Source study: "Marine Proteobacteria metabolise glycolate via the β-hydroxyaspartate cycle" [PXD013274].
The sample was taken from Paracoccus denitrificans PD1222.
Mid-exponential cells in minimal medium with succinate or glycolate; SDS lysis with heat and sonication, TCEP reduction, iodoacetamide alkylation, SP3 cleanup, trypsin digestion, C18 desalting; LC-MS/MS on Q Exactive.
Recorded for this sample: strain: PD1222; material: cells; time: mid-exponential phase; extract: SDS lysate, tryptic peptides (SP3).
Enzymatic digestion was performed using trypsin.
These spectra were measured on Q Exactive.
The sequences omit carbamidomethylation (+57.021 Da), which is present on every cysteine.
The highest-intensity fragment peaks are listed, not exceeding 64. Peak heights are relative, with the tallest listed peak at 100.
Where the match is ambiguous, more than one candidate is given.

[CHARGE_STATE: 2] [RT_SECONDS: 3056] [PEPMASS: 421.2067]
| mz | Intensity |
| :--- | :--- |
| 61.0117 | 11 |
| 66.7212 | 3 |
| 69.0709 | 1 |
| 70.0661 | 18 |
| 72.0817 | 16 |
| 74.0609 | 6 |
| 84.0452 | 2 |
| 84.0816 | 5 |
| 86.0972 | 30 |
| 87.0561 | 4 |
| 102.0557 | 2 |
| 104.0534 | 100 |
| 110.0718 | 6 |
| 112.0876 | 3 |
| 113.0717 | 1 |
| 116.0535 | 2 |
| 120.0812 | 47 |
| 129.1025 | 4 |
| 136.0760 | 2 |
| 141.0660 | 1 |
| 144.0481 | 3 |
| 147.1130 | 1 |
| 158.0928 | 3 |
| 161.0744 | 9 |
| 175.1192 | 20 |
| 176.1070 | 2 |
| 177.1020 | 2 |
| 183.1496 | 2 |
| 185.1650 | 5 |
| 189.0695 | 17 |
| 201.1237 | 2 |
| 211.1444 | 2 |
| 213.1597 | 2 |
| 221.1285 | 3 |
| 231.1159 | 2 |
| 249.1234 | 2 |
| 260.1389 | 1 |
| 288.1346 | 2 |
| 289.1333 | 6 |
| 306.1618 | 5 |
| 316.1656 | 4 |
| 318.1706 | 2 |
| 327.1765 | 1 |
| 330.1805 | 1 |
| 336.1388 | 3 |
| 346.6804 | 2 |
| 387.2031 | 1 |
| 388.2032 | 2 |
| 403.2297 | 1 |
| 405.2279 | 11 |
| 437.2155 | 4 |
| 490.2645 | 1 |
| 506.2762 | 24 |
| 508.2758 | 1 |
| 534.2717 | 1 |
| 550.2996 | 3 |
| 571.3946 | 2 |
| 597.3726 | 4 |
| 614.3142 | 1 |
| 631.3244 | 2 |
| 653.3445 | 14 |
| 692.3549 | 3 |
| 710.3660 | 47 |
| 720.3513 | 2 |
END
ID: MGFTVMR - 99%
Molecular formula: C36H60N10O9S2 | Matched intensity: 71% | Backbone bonds with an ion: 6 of 6 | Source protein: Serine aminopeptidase S33 domain-containing protein (Pden_2959, A1B699) | Taxon: Paracoccus denitrificans | Observed mass: 840.399 Da | Order taken from the database: none
What each peak is: imm V at 72.0817, imm T at 74.0609, imm M at 104.0534, imm R-17 at 112.0876, imm F at 120.0812, y1-17 at 158.0928, a2 at 161.0744, y1 at 175.1192, b2 at 189.0695, int TV at 201.1237, int FT-28 at 221.1285, int VM at 231.1159, int FT at 249.1234, y2-17 at 289.1333, y2 at 306.1618, y5-18^2+ at 318.1706, y5^2+ at 327.1765, b3 at 336.1388, y6-18^2+ at 346.6804, y3-17 at 388.2032, y3 at 405.2279, y4 at 506.2762, y5 at 653.3445, y6-18 at 692.3549, y6 at 710.3660